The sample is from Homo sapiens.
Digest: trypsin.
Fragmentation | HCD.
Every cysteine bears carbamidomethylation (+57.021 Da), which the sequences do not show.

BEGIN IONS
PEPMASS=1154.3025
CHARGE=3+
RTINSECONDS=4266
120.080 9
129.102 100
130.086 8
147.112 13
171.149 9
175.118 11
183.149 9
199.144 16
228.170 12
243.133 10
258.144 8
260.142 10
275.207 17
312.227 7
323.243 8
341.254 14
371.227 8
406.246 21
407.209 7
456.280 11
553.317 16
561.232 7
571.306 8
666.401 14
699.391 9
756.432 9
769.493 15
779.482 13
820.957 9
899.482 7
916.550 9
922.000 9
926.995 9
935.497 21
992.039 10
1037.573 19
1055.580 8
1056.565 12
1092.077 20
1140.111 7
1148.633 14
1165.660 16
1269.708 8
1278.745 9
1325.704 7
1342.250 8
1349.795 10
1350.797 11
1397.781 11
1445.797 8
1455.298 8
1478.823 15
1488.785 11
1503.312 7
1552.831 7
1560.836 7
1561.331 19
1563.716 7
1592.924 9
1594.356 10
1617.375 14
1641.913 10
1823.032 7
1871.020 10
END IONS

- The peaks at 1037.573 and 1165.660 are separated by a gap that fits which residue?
  The gap comes to 128.087. The residue that fits is lysine (K), residue mass 128.095.

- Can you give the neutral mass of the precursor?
  3459.886 Da = 3 × (m/z − 1.00728).

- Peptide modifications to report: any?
  No, none.

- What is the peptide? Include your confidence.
  KVIDDTNITRLQLETEIEALKEELLFMKK
Est. probability: 0.99
Could also be: none in contention

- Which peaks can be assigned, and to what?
  129.10 y1-H2O | 935.50 b16++ | 406.25 y3 | 1092.08 b19++ | 1037.57 y8 | 1561.33 y26++ iso1 | 275.21 y2 | 1165.66 y9 | 553.32 y4 | 1478.82 y12 | 1617.38 y27++ | 1148.63 b20++ | 666.40 y5 | 341.25 b3 | 147.11 y1 | 779.48 y6 | 228.17 b2 | 1056.57 b18++ | 456.28 b4 | 1350.80 y11 iso1 | 1397.78 b12 | 243.13 int(LE) | 1349.80 y11 | 260.14 int(MK) | 992.04 b17++ | 699.39 b12++ | 1278.75 y10 | 927.00 b16-NH3++ | 120.08 F immonium | 130.09 y1-NH3 | 571.31 b5 | 258.14 int(KE) | 323.24 b3-H2O | 1445.80 y24++ | 371.23 int(LKE) | 1269.71 b11 | 1140.11 b20-NH3++ | 407.21 int(FMK) | 899.48 b8 | 1560.84 y26++ | 1503.31 y25++

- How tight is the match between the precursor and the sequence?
  The m/z calculates to 1154.3039, so the error is -1.2 ppm.

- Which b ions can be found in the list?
  b2, b3, b4, b5, b8, b11, b12, b16, b17, b18, b19 and b20.